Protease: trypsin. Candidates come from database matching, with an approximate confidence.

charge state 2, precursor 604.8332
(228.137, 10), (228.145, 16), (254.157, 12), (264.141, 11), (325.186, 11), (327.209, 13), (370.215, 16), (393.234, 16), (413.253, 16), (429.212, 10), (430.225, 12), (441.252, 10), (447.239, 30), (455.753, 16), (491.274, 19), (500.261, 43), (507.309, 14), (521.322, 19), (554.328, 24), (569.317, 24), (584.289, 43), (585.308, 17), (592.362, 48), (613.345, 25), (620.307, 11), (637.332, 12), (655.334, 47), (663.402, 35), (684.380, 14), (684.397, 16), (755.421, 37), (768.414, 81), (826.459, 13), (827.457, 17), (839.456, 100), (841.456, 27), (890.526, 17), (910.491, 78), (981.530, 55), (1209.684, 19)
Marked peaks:
- 441.252: y3+ +FFK
- 554.328: y4+ +I
- 981.530: y8+
- 491.274: y8++
- 569.317: y9++ +R
- 228.145: b2+ +AR
- 264.141: b5++ +PAM
- 655.334: b6+ +Q
- 768.414: b7+ +I
- 637.332: b6-H2O+
Proposed sequence: ARPAMQIFFK 95%
PTMs: none
Monoisotopic mass: 1207.6536 Da
Error: -1.4 ppm
Matched intensity: 28%
Cleavages seen: 5 of 9
Order not fixed by the main ion series: P3-M5, F8-K10